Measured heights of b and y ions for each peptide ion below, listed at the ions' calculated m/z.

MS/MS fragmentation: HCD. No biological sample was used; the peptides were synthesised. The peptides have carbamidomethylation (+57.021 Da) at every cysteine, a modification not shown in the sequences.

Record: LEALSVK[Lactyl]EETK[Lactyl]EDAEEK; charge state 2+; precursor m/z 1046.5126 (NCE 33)
147.113 9 y1
243.134 87 b2
276.155 13 y2
314.171 100 b3
405.198 7 y3
427.255 6 b4
476.235 26 y4
514.287 5 b5
591.262 21 y5
720.305 32 y6
920.421 30 y7
1021.468 33 y8
1150.511 40 y9
1279.554 63 y10
1479.670 87 y11
1578.738 22 y12
1665.770 36 y13
1849.891 5 y15

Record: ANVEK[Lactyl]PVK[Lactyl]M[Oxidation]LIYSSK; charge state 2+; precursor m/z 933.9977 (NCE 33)
147.113 27 y1
186.087 100 b2
234.145 15 y2
285.156 57 b3
321.177 22 y3
414.198 20 b4
484.240 31 y4
597.324 6 y5
614.314 13 b5
627.344 5 y10^2
710.408 9 y6
1057.560 11 y8
1253.681 44 y10

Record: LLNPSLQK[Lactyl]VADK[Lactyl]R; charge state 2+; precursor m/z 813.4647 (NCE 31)
175.119 26 y1
227.175 28 b2
341.218 100 b3
375.235 20 y2
438.271 9 b4
490.262 7 y3
525.303 15 b5
561.299 7 y4
626.351 1 b11^2
643.359 14 y10^2
660.367 42 y5
700.381 58 y11^2
860.484 10 y6
988.542 9 y7
1188.658 2 y9
1285.711 3 y10

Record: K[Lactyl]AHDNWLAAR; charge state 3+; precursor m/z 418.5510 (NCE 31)
175.119 41 y1
205.113 1 b3^2
215.642 3 y4^2
246.156 17 y2
262.627 1 b4^2
272.160 9 b2
317.193 100 y3
319.648 5 b5^2
409.219 10 b3
412.688 5 b6^2
430.277 46 y4
469.230 1 b7^2
491.746 1 y8^2
504.749 1 b8^2
524.246 5 b4
527.265 2 y9^2
616.357 3 y5
638.289 23 b5
730.399 1 y6
824.369 24 b6
845.426 1 y7
937.453 1 b7
1008.490 1 b8

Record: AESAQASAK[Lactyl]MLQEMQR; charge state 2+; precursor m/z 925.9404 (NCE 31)
175.119 38 y1
201.087 64 b2
288.119 53 b3
303.178 27 y2
359.156 37 b4
434.218 40 y3
487.215 25 b5
524.242 3 b10^2
558.252 23 b6
563.261 43 y4
568.284 2 y8^2
603.802 1 y9^2
645.284 7 b7
647.318 3 y10^2
682.837 1 y11^2
691.319 61 y5
716.321 7 b8
782.385 1 y13^2
804.403 63 y6
890.422 1 y15^2
916.437 7 b9
935.444 81 y7
1047.478 2 b10
1135.560 64 y8
1160.562 3 b11
1206.597 54 y9
1288.620 1 b12
1293.629 100 y10
1364.666 78 y11
1417.663 1 b13
1492.725 19 y12
1563.762 3 y13
1650.794 4 y14

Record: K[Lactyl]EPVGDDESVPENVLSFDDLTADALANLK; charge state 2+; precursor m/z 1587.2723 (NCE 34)
147.113 27 y1
330.166 100 b2
374.240 63 y3
427.219 47 b3
445.277 64 y4
526.287 27 b4
629.398 69 y6
744.425 38 y7
815.462 54 y8
916.510 22 y9
1029.594 36 y10
1128.505 53 b10
1129.521 26 b20^2
1144.621 27 y11
1406.716 49 y13
1493.748 72 y14
1606.832 46 y15

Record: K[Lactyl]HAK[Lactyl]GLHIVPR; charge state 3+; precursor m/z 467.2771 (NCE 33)
175.119 42 y1
272.172 40 y2
311.195 54 y5^2
338.182 65 b2
367.737 5 y6^2
371.240 57 y3
396.248 10 y7^2
409.219 16 b3
458.754 23 b7^2
484.324 100 y4
496.306 26 y8^2
531.825 45 y9^2
600.354 38 y10^2
609.336 7 b4
621.383 42 y5
666.357 25 b5
734.467 4 y6
779.441 40 b6
791.489 41 y7
916.500 7 b7
991.605 18 y8
1062.642 11 y9

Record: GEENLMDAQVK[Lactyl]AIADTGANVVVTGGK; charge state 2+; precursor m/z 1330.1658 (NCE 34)
147.113 8 y1
187.071 27 b2
204.134 16 y2
261.156 44 y3
316.114 17 b3
362.203 100 y4
430.157 15 b4
461.272 74 y5
543.241 34 b5
560.340 66 y6
659.409 17 y7
773.452 23 y8
844.489 10 y9
860.345 14 b8
901.510 10 y10
1002.558 33 y11
1087.472 10 b10
1117.585 23 y12
1188.622 47 y13
1301.706 23 y14
1372.743 24 y15
1572.859 19 y16

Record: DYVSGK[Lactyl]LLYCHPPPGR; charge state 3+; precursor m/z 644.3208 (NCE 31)
175.119 100 y1
232.140 8 y2
262.153 2 y5^2
279.098 67 b2
330.682 3 y6^2
378.166 13 b3
426.246 17 y4
523.299 76 y5
636.302 2 b10^2
660.358 20 y6
801.885 13 b13^2
983.452 5 y8
1111.567 2 b9

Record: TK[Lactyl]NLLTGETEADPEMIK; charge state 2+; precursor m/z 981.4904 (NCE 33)
147.113 8 y1
260.197 6 y2
302.171 54 b2
391.237 11 y3
416.214 56 b3
520.280 3 y4
529.298 23 b4
617.333 100 y5
642.382 2 b5
732.360 9 y6
743.430 2 b6
803.397 7 y7
932.439 3 y8
1033.487 6 y9
1162.530 3 y10
1219.551 15 y11
1320.599 21 y12
1433.683 10 y13
1546.767 4 y14
1660.810 3 y15

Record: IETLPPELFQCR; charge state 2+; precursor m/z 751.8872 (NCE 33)
175.119 84 y1
243.134 73 b2
344.182 26 b3
463.208 8 y3
475.232 9 y7^2
523.758 56 y8^2
723.361 17 y5
949.456 23 y7
1046.509 100 y8
1159.593 12 y9
1260.641 10 y10

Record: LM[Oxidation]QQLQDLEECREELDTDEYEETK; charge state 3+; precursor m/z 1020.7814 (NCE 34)
147.113 59 y1
248.160 100 y2
261.127 93 b2
377.203 36 y3
389.185 53 b3
506.246 38 y4
669.309 49 y5
798.352 41 y6
1014.426 34 y8
1129.453 29 y9

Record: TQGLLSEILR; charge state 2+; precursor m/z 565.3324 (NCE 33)
175.119 7 y1
230.114 25 b2
287.135 19 b3
288.203 3 y2
365.727 1 y6^2
400.219 3 b4
401.287 5 y3
513.303 1 b5
514.809 1 y9^2
530.330 5 y4
600.335 1 b6
617.362 31 y5
730.446 39 y6
843.530 11 y7
900.551 100 y8
1028.610 1 y9

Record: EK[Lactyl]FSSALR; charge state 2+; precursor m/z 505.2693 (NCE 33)
175.119 18 y1
288.203 4 y2
330.166 9 b2
340.690 1 y6^2
359.240 6 y3
440.748 2 y7^2
446.272 17 y4
477.234 1 b3
533.304 55 y5
651.298 1 b5
680.373 100 y6
880.489 2 y7